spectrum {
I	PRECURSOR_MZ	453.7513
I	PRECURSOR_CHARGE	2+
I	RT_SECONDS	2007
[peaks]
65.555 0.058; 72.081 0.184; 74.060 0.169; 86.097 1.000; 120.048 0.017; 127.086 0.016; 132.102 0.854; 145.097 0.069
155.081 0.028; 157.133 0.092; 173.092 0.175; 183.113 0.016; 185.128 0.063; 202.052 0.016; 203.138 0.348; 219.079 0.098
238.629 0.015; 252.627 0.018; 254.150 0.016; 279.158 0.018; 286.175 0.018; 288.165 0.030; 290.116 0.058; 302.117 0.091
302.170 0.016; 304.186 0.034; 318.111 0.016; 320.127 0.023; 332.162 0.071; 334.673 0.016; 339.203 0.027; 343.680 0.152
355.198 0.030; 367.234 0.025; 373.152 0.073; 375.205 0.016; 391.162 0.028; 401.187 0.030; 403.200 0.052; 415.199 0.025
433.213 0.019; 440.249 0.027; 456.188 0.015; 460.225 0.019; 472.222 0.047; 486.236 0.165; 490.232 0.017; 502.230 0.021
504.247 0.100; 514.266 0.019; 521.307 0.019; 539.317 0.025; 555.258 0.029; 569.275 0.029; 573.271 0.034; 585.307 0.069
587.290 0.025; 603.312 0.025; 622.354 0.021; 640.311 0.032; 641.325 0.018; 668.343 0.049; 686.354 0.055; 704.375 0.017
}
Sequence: IAM[Oxidation]ATVTAL (secure)
Modifications: oxidation on M3
Molecular formula: C39H71N9O13S
Calculated monoisotopic mass: 905.4892 Da
Precursor mass error: -1.3 ppm
Precursor neutral mass: 905.488 Da
Fragment matches: {"imm(V)": 72.081, "imm(T)": 74.060, "imm(L/I)": 86.097, "y1": 132.102, "internal AT-CO": 145.097, "internal AT-H2O": 155.081, "a2": 157.133, "internal AT": 173.092, "b2": 185.128, "y2": 203.138, "internal AM[Oxidation]": 219.079, "y3-H2O": 286.175, "internal AM[Oxidation]A": 290.116, "internal M[Oxidation]AT-H2O": 302.117, "internal TVT": 302.170, "y3": 304.186, "internal M[Oxidation]AT": 320.127, "b3": 332.162, "b4-CH4SO": 339.203, "a4": 375.205, "internal AM[Oxidation]AT": 391.162, "b4": 403.200, "b5-CH4SO": 440.249, "b5-H2O": 486.236, "b5": 504.247, "b6-CH4SO": 539.317, "b6-H2O": 585.307, "b6": 603.312, "b7-H2O": 686.354}

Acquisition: Material from Homo sapiens was analysed. Sample details: material: kidney tumour tissue; clinical group: renal cell carcinoma; extract: HLA class I immunopeptides (W6/32 immunoprecipitation); fraction: 4. The experiment did not involve protease digestion of the sample. The experiment used Q Exactive HF as its mass spectrometer.